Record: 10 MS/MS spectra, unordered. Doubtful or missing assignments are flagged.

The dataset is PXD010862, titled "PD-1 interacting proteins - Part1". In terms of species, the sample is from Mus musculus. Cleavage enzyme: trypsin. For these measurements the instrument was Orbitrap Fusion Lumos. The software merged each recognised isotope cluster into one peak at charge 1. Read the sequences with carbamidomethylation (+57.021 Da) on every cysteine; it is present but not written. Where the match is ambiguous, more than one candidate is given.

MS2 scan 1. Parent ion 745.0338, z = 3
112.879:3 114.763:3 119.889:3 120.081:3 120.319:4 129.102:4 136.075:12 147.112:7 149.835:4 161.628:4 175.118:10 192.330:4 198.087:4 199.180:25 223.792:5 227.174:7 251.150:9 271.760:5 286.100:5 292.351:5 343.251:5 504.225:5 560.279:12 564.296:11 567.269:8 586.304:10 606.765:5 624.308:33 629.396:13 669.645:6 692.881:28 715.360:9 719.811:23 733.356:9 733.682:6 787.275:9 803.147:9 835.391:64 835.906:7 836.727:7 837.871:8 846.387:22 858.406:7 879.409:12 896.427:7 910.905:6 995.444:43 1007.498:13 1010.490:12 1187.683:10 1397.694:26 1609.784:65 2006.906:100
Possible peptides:
1. LISVEPRPEQPEPDFQSSR plus a sodium ion in place of a proton (+21.982 Da), site not determined	low, 40%
Identified fragments:
y17: 2006.906
b14: 1609.784
y17-NH3 2+: 995.444
y5: 624.308
b12: 1397.694
a2: 199.180
y12 2+: 719.811
y14 2+: 846.387
y1: 175.118
y14-NH3 2+: 837.871
b2: 227.174
y17 3+: 669.645
y15 2+: 910.905
y10 2+: 606.765
F immonium: 120.081

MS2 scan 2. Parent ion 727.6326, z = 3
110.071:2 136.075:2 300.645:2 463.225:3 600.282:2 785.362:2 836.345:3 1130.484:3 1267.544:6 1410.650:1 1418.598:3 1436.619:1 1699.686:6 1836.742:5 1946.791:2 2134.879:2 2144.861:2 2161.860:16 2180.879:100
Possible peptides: no reliable match

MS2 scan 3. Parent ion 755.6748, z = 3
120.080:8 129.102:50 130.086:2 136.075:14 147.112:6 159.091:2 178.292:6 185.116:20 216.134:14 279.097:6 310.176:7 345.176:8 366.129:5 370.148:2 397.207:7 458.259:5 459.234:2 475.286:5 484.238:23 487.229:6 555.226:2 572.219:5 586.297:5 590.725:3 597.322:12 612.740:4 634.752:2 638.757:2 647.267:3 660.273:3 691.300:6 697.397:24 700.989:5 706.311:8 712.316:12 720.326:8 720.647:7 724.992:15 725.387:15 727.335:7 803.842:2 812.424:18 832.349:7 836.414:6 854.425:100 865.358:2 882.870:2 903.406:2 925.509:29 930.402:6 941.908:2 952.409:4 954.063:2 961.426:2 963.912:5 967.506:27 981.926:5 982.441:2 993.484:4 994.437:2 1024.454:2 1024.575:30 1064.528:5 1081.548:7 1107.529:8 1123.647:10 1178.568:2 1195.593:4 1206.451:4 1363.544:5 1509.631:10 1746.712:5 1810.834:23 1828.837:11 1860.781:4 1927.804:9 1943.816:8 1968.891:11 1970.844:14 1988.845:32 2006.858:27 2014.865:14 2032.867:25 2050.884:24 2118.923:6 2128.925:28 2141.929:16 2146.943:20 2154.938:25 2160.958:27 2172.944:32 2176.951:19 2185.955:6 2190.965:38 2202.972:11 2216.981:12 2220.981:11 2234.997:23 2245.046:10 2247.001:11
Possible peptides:
1. SKELTTEIDNNIEQISSYK, carrying an iron(III) ion in place of three protons (+52.911 Da) at an undetermined site	fairly high, 90%
Identified fragments:
y7: 854.425
y1-H2O: 129.102
y8: 967.506
y18-NH3: 2160.958
y17-NH3: 2032.867
y4: 484.238
y6: 725.387
b2: 216.134
Y immonium: 136.075
y5: 597.322
b3: 345.176
y3: 397.207
y9: 1081.548
y2: 310.176
y1: 147.112
y7-H2O: 836.414
b18: 2118.923
y9-NH3: 1064.528
b4: 458.259
y11: 1363.544
y10: 1195.593
y16-NH3 2+: 952.409
y1-NH3: 130.086
y10-NH3: 1178.568
b15-NH3 2+: 882.870

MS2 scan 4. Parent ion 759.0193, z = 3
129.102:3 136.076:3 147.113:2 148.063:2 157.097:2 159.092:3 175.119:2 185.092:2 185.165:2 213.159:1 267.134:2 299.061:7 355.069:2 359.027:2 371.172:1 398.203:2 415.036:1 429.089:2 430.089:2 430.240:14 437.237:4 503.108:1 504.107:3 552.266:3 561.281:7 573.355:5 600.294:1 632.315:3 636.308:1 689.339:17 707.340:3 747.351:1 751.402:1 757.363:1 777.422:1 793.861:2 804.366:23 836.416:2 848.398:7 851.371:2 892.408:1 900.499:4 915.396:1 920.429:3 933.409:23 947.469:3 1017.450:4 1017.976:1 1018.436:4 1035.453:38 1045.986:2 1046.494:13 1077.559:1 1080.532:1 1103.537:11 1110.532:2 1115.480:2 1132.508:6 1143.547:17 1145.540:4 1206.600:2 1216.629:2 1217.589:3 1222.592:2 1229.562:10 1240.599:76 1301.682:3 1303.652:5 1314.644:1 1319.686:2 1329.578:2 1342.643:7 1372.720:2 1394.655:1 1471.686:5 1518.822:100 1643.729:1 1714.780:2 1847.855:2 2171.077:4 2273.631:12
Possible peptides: not identified

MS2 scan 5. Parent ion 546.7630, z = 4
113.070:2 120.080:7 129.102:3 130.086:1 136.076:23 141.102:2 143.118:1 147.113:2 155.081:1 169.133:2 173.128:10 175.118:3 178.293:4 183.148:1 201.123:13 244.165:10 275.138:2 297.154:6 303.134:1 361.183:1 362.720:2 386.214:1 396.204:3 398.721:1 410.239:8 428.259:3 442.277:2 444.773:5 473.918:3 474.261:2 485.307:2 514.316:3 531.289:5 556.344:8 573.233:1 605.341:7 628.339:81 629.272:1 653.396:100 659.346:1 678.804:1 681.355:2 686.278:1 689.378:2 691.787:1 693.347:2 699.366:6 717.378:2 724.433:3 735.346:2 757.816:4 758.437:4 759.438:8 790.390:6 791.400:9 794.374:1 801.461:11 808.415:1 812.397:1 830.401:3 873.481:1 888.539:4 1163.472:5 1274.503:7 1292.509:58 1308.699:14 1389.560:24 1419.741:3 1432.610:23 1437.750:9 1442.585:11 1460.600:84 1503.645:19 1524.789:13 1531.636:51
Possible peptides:
1. EVQQPSMPVEEPAAPAQLPK with a calcium ion in place of two protons (+37.947 Da) (unlocalised)	low, 40%
Identified fragments:
y6: 653.396
b13: 1460.600
b11: 1292.509
b14: 1531.636
b12: 1389.560
a13: 1432.610
a14: 1503.645
b13-H2O: 1442.585
y2: 244.165
internal PAQL: 410.239
y5: 556.344
b11-H2O: 1274.503
internal PAQ: 297.154
b10: 1163.472
y7: 724.433
y1-H2O: 129.102
y1: 147.113
y7 2+: 362.720
y4: 485.307
y1-NH3: 130.086

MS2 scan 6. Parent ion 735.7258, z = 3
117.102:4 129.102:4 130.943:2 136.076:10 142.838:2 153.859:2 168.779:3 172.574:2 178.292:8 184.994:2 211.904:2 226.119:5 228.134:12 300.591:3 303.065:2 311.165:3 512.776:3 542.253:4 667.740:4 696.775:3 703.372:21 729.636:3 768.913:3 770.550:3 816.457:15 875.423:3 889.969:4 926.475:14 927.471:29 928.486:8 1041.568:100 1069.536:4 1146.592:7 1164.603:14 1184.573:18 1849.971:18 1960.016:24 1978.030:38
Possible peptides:
1. VQQAELHTGSLPQIQST[Formyl]ALR	very low, 20%
2. VQQAELHTGSLPQIQS[Formyl]TALR	very low, 15%
Identified fragments (top candidate):
y9: 1041.568
y18: 1978.030
y18-H2O: 1960.016
y6: 703.372
y17: 1849.971
y7: 816.457
b11: 1164.603
b2: 228.134
b11-H2O: 1146.592
internal PQ: 226.119
y16 2+: 889.969
y14 2+: 768.913
y9-NH3 2+: 512.776

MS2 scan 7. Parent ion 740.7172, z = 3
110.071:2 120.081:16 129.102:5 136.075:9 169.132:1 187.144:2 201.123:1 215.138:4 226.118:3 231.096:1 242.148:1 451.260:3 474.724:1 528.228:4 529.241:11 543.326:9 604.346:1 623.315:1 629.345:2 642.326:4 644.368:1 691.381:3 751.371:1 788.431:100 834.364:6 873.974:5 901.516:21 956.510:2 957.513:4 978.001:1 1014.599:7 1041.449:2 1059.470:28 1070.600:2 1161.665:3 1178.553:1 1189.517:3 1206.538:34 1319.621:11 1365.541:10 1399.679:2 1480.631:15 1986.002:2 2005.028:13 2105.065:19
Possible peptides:
1. LGYAGNT[Formyl]EPQFIIPSCIAIK	very low, 20%
2. [Formyl]-LGYAGNTEPQFIIPSCIAIK	very low, 15%
Identified fragments (top candidate):
y7: 788.431
b11: 1206.538
b10: 1059.470
y8: 901.516
F immonium: 120.081
b12: 1319.621
internal PSCIA: 529.241
Y immonium: 136.075
y9: 1014.599
b8: 834.364
y1-H2O: 129.102
internal PSCIAI: 642.326
y10: 1161.665
y6: 691.381
b11-NH3: 1189.517
internal PQ: 226.118
y8 2+: 451.260
y5: 604.346

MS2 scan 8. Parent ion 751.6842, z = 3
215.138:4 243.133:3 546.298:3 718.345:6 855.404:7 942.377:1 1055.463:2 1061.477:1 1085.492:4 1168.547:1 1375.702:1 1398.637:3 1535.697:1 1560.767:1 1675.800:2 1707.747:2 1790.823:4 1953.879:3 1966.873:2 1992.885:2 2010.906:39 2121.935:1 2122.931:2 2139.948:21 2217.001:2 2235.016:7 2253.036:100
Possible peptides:
1. IEGYDDQVLITEHGDLGNSR, carrying a sodium ion in place of a proton (+21.982 Da) at an undetermined site	fairly high, 90%
Identified fragments:
p: 2253.036
y18: 2010.906
y19: 2139.948
y8: 855.404
y7: 718.345
y16: 1790.823
y10: 1085.492
a2: 215.138
b12: 1398.637
b2: 243.133
y5: 546.298
y17: 1953.879
y15: 1675.800
y18-H2O: 1992.885
y19-NH3: 2122.931
b9: 1055.463
b15: 1707.747
b10: 1168.547
y19-H2O 2+: 1061.477
y19-H2O: 2121.935
b13: 1535.697
b8: 942.377

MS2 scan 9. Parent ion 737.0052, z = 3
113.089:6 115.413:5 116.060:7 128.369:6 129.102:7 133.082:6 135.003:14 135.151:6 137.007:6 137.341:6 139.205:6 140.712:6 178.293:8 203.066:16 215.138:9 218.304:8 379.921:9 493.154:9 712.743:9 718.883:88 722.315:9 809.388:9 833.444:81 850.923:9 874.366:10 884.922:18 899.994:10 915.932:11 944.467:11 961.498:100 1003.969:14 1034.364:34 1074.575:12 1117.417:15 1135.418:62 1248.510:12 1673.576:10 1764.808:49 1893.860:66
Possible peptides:
1. SDLEM[Oxidation]QYETLQEELMALK with a sodium ion in place of a proton (+21.982 Da) (unlocalised)	low, 40%
Identified fragments:
y8: 961.498
y7: 833.444
y15: 1893.860
b9: 1135.418
y14: 1764.808
b8: 1034.364
b2: 203.066
b9-H2O: 1117.417
y16 2+: 1003.969
y9: 1074.575
b10: 1248.510
y8-NH3: 944.467
y13 2+: 809.388
internal TL: 215.138
y1-H2O: 129.102

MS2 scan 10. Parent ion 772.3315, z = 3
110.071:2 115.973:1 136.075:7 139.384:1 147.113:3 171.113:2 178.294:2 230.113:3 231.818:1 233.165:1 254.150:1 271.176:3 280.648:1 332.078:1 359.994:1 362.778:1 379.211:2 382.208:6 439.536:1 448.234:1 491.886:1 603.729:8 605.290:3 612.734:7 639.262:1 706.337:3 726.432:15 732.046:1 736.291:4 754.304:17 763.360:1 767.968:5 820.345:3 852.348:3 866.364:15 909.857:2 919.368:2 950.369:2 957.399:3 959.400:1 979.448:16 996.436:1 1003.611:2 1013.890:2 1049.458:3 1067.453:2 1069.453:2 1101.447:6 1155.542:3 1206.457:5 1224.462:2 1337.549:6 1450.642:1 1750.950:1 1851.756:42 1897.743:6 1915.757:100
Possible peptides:
1. LGTQPDSASSTYQENYEQM[Oxidation]K with a sodium ion in place of a proton (+21.982 Da) (unlocalised)	low, 40%
Identified fragments:
y16: 1915.757
y16-CH4SO: 1851.756
Y immonium: 136.075
y16-H2O: 1897.743
b4-H2O: 382.208
y19 2+: 1101.447
y5: 736.291
y14-CH4SO 2+: 820.345
internal TQ: 230.113
y1: 147.113
y14 2+: 852.348
y19-CH4SO 2+: 1069.453
y15 2+: 909.857
y17-NH3 2+: 1013.890
b2: 171.113
b3-H2O: 254.150